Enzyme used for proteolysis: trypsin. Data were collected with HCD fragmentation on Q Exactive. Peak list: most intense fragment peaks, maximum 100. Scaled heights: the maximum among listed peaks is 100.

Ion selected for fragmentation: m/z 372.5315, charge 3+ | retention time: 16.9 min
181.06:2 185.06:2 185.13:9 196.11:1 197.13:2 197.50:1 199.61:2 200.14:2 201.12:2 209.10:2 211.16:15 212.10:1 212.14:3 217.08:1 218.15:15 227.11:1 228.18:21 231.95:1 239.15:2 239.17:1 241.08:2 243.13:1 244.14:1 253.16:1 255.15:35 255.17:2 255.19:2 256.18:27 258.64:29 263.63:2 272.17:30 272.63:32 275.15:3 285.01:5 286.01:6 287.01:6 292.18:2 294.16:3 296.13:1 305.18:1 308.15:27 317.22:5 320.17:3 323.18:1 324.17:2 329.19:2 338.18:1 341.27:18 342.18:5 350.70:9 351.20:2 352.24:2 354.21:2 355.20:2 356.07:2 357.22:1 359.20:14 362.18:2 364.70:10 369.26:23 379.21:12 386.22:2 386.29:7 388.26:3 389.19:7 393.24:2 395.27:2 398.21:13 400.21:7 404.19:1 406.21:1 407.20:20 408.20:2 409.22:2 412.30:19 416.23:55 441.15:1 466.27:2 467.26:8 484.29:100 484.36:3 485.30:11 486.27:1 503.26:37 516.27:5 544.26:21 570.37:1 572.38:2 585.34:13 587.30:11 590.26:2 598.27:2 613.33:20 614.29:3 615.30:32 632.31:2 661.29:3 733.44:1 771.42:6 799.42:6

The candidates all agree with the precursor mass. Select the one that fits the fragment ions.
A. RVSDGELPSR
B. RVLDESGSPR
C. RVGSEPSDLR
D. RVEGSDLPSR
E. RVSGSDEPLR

Answer: B

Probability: 99%
Marked peaks: 199.61 (y4-H2O(2+)) | 217.08 (int(ES)) | 228.18 (a2) | 239.15 (b2-NH3) | 243.13 (y5-H2O(2+)) | 255.15 (y2-NH3) | 256.18 (b2) | 272.17 (y2) | 341.27 (a3) | 342.18 (y3-NH3) | 352.24 (b3-NH3) | 359.20 (y3) | 369.26 (b3) | 398.21 (y4-H2O) | 416.23 (y4) | 466.27 (b4-H2O) | 467.26 (b4-NH3) | 484.29 (b4) | 503.26 (y5) | 585.34 (a5) | 613.33 (b5) | 614.29 (y6-H2O)
Probably co-isolated: RYSHAIAVAK/3 at m/z 372.55, with 218.15 (y2) | 317.22 (y3) | 320.17 (b2) | 388.26 (y4) | 407.20 (b3) | 544.26 (b4) | 572.38 (y6) | 615.30 (b5) | 799.42 (b7)